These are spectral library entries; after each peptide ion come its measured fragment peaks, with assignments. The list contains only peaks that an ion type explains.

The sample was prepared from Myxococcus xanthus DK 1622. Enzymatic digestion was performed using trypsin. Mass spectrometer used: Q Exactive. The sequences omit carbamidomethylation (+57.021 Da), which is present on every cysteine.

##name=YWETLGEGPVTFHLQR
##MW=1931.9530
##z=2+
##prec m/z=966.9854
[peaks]
136.0759; 22 Y immonium | 159.0914; 20 W immonium | 171.1129; 4 LG internal | 175.1192; 19 y1 | 187.1445; 8 TL-CO internal | 213.0868; 4 ET-H2O internal | 215.1395; 4 TL internal | 231.0967; 3 ET internal
284.1223; 3 EGP internal | 303.1763; 13 y2 | 316.1280; 10 WE internal | 322.1543; 37 a2 | 350.1502; 53 b2 | 383.1932; 4 EGPV internal | 399.1665; 11 WET-H2O internal | 416.2616; 13 y3
417.1749; 8 WET internal | 479.1937; 17 b3 | 527.7955; 8 y9++ | 553.3193; 16 y4 | 562.2303; 10 b4-H2O | 580.2415; 15 b4 | 665.3286; 4 a5 | 675.3105; 6 b5-H2O
693.3245; 11 b5 | 700.3907; 14 y5 | 727.8893; 8 y13++ | 792.4123; 4 y14++ | 801.4368; 25 y6 | 997.5565; 31 y8 | 1037.5579; 3 y9-NH3 | 1054.5796; 73 y9
1183.6144; 23 y10 | 1223.6155; 7 y11-NH3 | 1240.6426; 100 y11 | 1353.7236; 30 y12 | 1454.7723; 28 y13 | 1583.8177; 26 y14
Certainty: secure, 99%

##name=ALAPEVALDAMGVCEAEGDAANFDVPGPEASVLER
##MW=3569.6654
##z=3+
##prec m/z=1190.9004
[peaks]
256.1665; 1 b3 | 262.1187; 3 NF internal | 290.0807; 1 CE internal | 298.1403; 2 APE internal | 304.1611; 2 y2 | 326.1718; 6 PEV internal | 377.1458; 3 NFD internal | 397.2088; 5 APEV internal
417.2452; 7 y3 | 450.7445; 3 y8++ | 490.1566; 1 CEAE internal | 527.7797; 14 y10++ | 581.3270; 7 b6 | 603.3437; 3 y5 | 625.3211; 2 PEVALD internal | 652.3592; 6 b7
674.3788; 6 y6 | 765.4521; 2 b8 | 827.4022; 2 y16-H2O++ | 880.4624; 2 b9 | 900.4779; 5 y8 | 957.4938; 9 y9 | 1037.5333; 2 y10-NH3 | 1054.5536; 100 y10
1153.6125; 8 y11 | 1238.6477; 2 b13 | 1268.6592; 8 y12 | 1415.7123; 7 y13 | 1529.7495; 7 y14 | 1600.7867; 2 y15
Certainty: secure, 99%

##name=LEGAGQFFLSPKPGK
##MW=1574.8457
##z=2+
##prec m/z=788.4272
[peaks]
120.0812; 10 F immonium | 129.0663; 6 GA internal | 129.1023; 39 y1-H2O | 147.1127; 23 y1 | 159.0767; 5 EG-CO internal | 186.0872; 9 GQ internal | 187.0713; 6 EG internal | 201.1234; 6 LS internal
204.1344; 16 y2 | 215.1394; 48 a2 | 226.1545; 46 PK internal | 243.1343; 31 b2 | 283.1756; 6 y3-H2O | 300.1556; 43 b3 | 301.1867; 100 y3 | 313.1867; 18 SPK internal
314.1461; 6 GAGQ internal | 428.2516; 19 y8-H2O++ | 429.2805; 6 y4 | 445.2413; 6 FLSP internal | 526.3339; 41 y5 | 613.3696; 46 y6 | 667.3696; 9 y13++ | 723.3770; 6 y14-NH3++
726.4504; 24 y7 | 731.8846; 9 y14++ | 873.5145; 39 y8 | 1020.5898; 42 y9 | 1205.6630; 28 y11 | 1333.7327; 31 y13
Certainty: secure, 99%

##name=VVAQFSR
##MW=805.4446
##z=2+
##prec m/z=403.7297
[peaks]
60.0453; 2 S immonium | 72.0816; 100 V immonium | 84.0451; 5 Q-NH3 immonium | 101.0717; 2 Q immonium | 112.0871; 3 R-NH3 immonium | 120.0810; 13 F immonium | 143.1181; 3 VA-CO internal | 158.0926; 3 y1-NH3
171.1145; 3 VA internal | 171.1491; 70 a2 | 175.1189; 16 y1 | 199.1441; 20 b2 | 200.1027; 6 AQ internal | 235.1066; 1 FS internal | 245.1242; 2 y2-NH3 | 260.1376; 2 y4-H2O++
262.1506; 2 y2 | 392.1922; 4 y3-NH3 | 409.2190; 8 y3 | 520.2509; 2 y4-NH3 | 537.2787; 8 y4 | 545.3056; 2 b5 | 590.3029; 2 y5-H2O | 591.2892; 2 y5-NH3
608.3148; 57 y5 | 707.3843; 9 y6
Certainty: secure, 99%

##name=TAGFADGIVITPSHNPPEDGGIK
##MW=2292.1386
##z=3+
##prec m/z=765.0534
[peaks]
171.1126; 18 GI internal | 173.0921; 71 b2 | 177.1020; 34 GF-CO internal | 185.1646; 10 IV-CO internal | 205.0975; 23 GF internal | 212.1024; 10 b3-H2O | 213.1599; 12 IV internal | 215.1397; 10 IT internal
230.1136; 68 b3 | 270.1812; 13 GIV internal | 276.1349; 18 AGF internal | 286.1396; 25 DGI internal | 349.1870; 35 a4 | 357.1765; 12 ADGI internal | 374.2420; 70 y4 | 377.1828; 12 b4
385.2092; 16 DGIV internal | 391.1602; 11 GFAD internal | 436.1940; 12 PSHN internal | 489.2667; 11 y5 | 624.3035; 43 y12++ | 674.8281; 24 y13++ | 731.3715; 15 y14++ | 780.9022; 35 y15++
794.4012; 9 y8-H2O | 812.4142; 100 y8 | 865.9580; 18 y17++ | 923.4733; 16 y18++ | 926.4556; 25 y9 | 958.9930; 19 y19++ | 1061.0397; 15 y21++ | 1063.5167; 9 y10
1247.6012; 66 y12 | 1348.6510; 32 y13 | 1461.7328; 21 y14 | 1560.8107; 9 y15
Certainty: secure, 99%

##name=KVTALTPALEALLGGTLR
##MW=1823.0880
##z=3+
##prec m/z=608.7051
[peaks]
143.1181; 5 LG-CO internal | 157.1340; 6 AL-CO internal | 169.0974; 5 PA internal | 171.1129; 10 LG internal | 173.1288; 11 VT-CO internal | 175.1193; 35 y1 | 183.0775; 4 EA-H2O internal | 183.1128; 3 VT-H2O internal
185.1287; 3 AL internal | 187.1452; 3 LT-CO internal | 197.1278; 3 LT-H2O internal | 201.0886; 3 EA internal | 201.1234; 5 VT internal | 215.1390; 10 LT internal | 216.0986; 4 GGT internal | 227.1760; 3 LL internal
243.1336; 6 LE internal | 391.7420; 4 b8++ | 411.2227; 10 PALE internal | 446.2747; 19 y4 | 503.2939; 100 y5 | 512.8073; 10 b10++ | 513.3438; 6 b5 | 548.3259; 5 b11++
596.3782; 5 b6-H2O | 614.3833; 10 b6 | 616.3788; 45 y6 | 729.4663; 19 y7 | 782.4778; 24 b8 | 800.4977; 17 y8 | 895.5600; 4 b9 | 929.5476; 5 y9
1024.5936; 8 b10 | 1095.6392; 22 b11 | 1208.7300; 5 b12
Certainty: secure, 99%